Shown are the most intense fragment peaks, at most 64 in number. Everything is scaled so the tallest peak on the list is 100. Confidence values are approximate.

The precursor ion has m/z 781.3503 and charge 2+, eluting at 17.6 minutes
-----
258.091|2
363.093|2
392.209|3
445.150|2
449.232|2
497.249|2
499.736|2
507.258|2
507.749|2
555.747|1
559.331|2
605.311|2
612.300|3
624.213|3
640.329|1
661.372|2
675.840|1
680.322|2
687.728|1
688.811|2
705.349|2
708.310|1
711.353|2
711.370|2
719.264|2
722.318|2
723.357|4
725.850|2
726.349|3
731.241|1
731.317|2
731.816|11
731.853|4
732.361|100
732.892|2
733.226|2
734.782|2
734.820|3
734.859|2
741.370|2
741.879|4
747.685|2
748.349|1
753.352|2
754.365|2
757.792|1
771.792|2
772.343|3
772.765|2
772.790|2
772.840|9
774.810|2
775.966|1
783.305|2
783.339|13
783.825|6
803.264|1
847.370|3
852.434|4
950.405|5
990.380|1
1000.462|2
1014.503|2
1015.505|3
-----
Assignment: NAS[+79.9663]RDQVVYGSGTK
Estimated probability: 99%
Formula: C61H101N20O26P
Bond coverage: 8 of 13
Protein match: Voltage-gated chloride channel TMC4 (TMC4, Q7Z404)
Protein's organism: Homo sapiens
Precursor neutral mass: 1560.686 Da
Residues whose order the peaks leave open: N1-A2, R4-D5, Q6-V7, S11-T13
Marked peaks:
mz,ion
732.361,prec-H3PO4++
772.840,prec-NH3++
950.405,b8
852.434,b8-H3PO4
1015.505,b9-H3PO4
772.343,prec-H2O++
612.300,y6
624.213,b5
392.209,y4
688.811,y12++
711.370,y7
753.352,b7-H3PO4
605.311,y11++
449.232,y5
708.310,b13++

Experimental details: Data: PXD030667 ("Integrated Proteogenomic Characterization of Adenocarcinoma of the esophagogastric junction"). Taxon: Homo sapiens. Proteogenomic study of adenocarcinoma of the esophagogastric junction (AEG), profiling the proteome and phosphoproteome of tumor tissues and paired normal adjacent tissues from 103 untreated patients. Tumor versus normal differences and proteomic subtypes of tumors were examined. enzyme=trypsin. Mass spectrometer used: autoflex.